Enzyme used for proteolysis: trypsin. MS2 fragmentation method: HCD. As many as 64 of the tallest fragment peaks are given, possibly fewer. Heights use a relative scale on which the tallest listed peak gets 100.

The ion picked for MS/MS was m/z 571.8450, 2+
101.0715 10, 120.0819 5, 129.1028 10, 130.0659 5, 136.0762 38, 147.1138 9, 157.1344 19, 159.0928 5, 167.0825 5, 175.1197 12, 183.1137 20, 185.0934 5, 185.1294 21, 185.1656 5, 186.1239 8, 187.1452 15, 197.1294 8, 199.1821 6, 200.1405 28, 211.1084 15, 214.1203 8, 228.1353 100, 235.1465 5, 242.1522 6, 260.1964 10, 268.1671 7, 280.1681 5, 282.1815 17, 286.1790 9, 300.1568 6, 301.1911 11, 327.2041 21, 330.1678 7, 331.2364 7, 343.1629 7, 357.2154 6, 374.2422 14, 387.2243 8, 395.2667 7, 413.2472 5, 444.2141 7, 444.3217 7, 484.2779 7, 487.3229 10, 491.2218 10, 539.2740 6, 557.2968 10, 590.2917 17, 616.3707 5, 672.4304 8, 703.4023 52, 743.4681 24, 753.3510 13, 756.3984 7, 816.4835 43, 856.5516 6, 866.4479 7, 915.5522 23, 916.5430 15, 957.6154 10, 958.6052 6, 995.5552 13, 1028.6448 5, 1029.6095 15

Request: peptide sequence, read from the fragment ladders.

Given a precursor m/z of 571.8450 and a charge of 2+, the neutral mass equals 1141.675 Da.

Reading from the C-terminal end, the y series starts at water plus a proton (19.018):
y1 147.1138: +128.0960 = K
y2 260.1964: +113.0826 = L/I
y3 374.2422: +114.0458 = N
y4 487.3229: +113.0807 = L/I
y5 616.3707: +129.0478 = E
y6 703.4023: +87.0316 = S
y7 816.4835: +113.0812 = L/I
y8 915.5522: +99.0687 = V
y9 1029.6095: +114.0573 = N
MH+ minus the last y ion: 113.07 = L/I

The b series goes from the N-terminus, and its starting value is a proton (1.007):
b2 228.1353: +227.1280 = possibly A + R, or L/I + N, or Q + V (order not shown)
b3 327.2041: +99.0688 = V

It matches LNVLSELNLK, which is 1141.671 Da by calculation. The masses do not tell L from I, so that choice is not read from the ladders.

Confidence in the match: firm, 99%
Annotated peaks: 228.1353 b2; 703.4023 y6; 816.4835 y7; 200.1405 a2; 915.5522 y8; 327.2041 b3; 1029.6095 y9; 211.1084 b2-NH3; 374.2422 y3; 260.1964 y2; 129.1028 y1-H2O; 487.3229 y4; 147.1138 y1; 186.1239 NV-CO internal; 214.1203 NV internal; 330.1678 LSE internal; 444.2141 SELN internal; 357.2154 y3-NH3; 616.3707 y5
Apparently also in the isolation window: IATIALDIALK [z=2] - 185.1294 b2; 286.1790 b3; 331.2364 y3; 444.3217 y4; 672.4304 y6; 743.4681 y7; 856.5516 y8; 1028.6448 y10